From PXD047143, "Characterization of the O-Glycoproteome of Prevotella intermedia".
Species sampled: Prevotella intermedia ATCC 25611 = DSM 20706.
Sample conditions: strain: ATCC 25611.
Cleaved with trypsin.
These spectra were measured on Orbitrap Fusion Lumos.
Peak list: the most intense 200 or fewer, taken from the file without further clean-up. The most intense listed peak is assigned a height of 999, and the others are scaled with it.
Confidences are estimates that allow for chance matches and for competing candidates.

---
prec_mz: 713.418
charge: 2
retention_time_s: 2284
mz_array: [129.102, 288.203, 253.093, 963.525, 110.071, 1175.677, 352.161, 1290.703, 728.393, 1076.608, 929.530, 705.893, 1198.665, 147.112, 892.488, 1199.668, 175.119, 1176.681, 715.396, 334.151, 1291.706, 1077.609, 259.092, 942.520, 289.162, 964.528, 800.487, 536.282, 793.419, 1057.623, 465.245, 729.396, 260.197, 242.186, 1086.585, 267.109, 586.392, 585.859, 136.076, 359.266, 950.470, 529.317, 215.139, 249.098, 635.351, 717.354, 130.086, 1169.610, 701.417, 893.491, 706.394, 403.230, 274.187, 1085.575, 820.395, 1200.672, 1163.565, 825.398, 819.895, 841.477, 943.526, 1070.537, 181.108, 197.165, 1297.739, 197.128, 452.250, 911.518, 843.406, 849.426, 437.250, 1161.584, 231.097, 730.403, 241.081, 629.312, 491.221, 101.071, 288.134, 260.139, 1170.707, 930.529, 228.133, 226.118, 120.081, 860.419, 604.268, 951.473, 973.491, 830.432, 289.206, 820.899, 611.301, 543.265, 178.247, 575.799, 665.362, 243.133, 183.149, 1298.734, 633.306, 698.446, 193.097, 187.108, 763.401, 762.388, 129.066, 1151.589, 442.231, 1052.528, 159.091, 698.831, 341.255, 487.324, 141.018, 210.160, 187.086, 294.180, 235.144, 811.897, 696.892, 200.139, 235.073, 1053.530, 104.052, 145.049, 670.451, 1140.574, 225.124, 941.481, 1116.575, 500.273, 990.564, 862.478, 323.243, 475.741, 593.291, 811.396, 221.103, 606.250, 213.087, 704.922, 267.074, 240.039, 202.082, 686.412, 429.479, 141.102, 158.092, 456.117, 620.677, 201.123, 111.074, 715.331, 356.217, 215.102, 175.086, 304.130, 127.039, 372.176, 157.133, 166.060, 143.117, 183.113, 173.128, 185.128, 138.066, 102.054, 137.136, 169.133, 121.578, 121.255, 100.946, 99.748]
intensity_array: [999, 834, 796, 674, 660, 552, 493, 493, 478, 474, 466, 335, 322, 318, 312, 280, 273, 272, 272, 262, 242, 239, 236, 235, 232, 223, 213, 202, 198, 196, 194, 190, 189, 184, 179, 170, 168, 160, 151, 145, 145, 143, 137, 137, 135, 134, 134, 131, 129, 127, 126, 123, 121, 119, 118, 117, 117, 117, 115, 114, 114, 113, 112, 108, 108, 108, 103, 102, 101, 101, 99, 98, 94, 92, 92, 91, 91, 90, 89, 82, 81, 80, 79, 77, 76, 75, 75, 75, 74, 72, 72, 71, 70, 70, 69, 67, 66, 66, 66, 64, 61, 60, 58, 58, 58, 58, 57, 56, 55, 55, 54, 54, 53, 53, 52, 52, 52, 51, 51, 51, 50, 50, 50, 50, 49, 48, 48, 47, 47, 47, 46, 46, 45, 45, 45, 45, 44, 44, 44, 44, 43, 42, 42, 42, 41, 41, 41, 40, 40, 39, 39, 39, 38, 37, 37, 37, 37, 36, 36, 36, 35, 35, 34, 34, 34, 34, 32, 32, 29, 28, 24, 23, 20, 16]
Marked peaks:
ion	m/z
immonium E	102.054
y1-NH3+	158.092
y1+	175.119
b2-H2O+	210.160
y2+	274.187
b3-H2O+	323.243
b3+	341.255
y3+	403.230
a6+	670.451
b6+	698.446
y6+	728.393
y6+ isotope	729.396
y6+ 2nd isotope	730.403
y7+	841.477
y8+	942.520
y8+ isotope	943.526
y9+	1085.575
y10+	1198.665
y10+ isotope	1199.668
y10+ 2nd isotope	1200.672
y11+	1297.739
y11+ isotope	1298.734
Candidate: KVLE[+14.0157]TIPLDEVR - low
Measured neutral mass: 1424.821 Da